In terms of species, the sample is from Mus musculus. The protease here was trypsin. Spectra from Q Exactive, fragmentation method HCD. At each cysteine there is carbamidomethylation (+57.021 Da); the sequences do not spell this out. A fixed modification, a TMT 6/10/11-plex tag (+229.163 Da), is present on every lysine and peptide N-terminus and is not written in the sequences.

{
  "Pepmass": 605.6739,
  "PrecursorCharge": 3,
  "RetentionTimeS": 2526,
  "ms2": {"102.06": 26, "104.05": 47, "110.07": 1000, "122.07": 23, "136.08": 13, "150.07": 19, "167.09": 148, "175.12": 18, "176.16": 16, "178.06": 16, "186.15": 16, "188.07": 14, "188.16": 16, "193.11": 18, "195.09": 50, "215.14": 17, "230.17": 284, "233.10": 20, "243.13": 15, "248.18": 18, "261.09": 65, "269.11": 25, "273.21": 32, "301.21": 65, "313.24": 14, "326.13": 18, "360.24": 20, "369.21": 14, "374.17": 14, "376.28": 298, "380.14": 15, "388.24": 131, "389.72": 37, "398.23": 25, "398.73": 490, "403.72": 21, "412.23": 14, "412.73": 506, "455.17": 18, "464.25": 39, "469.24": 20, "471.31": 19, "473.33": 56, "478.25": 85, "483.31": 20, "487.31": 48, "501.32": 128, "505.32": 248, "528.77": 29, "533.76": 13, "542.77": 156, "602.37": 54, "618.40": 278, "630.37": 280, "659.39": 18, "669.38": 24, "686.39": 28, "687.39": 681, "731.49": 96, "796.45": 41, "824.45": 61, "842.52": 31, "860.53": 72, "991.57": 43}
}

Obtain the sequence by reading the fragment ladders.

For the precursor at m/z 605.6739 in charge state 3+, the neutral mass is 1814.000 Da.

The y ions, taken from the C-terminus, build up from water plus a proton (19.018):
y1 376.28: +357.26 = K(+229.16)
y2 505.32: +129.04 = E
y3 618.40: +113.08 = L/I
y4 731.49: +113.09 = L/I
y5 860.53: +129.04 = E
y6 991.57: +131.04 = M
Remaining mass between the last y ion and MH+: 823.44 = unidentified residues

b-ion ladder, read starting at the N-terminus, from a single proton (1.007):
b1 301.21: +300.20 = A with the terminal +229.16
b2 388.24: +87.03 = S
b3 501.32: +113.08 = L/I
b4 630.37: +129.05 = E
b5 687.39: +57.02 = G
b6 824.45: +137.06 = H

Matched peptide: ASLEGHMEILEK. Calculated mass: 1814.001 Da. The ladders do not distinguish L from I.

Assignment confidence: 99%
Marked peaks: 102.06 -> imm(E), 104.05 -> imm(M), 110.07 -> imm(H), 167.09 -> internal-GH-CO, 195.09 -> internal-GH, 215.14 -> internal-LE-CO, 230.17 -> tag ion, 233.10 -> internal-ME-CO, 243.13 -> internal-LE, 261.09 -> internal-ME, 269.11 -> internal-HM, 273.21 -> a1+, 301.21 -> b1+, 326.13 -> internal-GHM, 360.24 -> a2+, 374.17 -> internal-MEI, 376.28 -> y1+, 388.24 -> b2+, 403.72 -> b6-H2O++, 412.73 -> b6++, 455.17 -> internal-EGHM, 469.24 -> b7-H2O++, 473.33 -> a3+, 478.25 -> b7++, 483.31 -> b3-H2O+, 487.31 -> y2-H2O+, 501.32 -> b3+, 505.32 -> y2+, 533.76 -> b8-H2O++, 542.77 -> b8++, 602.37 -> a4+, 618.40 -> y3+, 630.37 -> b4+, 659.39 -> a5+, 669.38 -> b5-H2O+, 687.39 -> b5+, 731.49 -> y4+, 796.45 -> a6+, 824.45 -> b6+, 842.52 -> y5-H2O+, 860.53 -> y5+, 991.57 -> y6+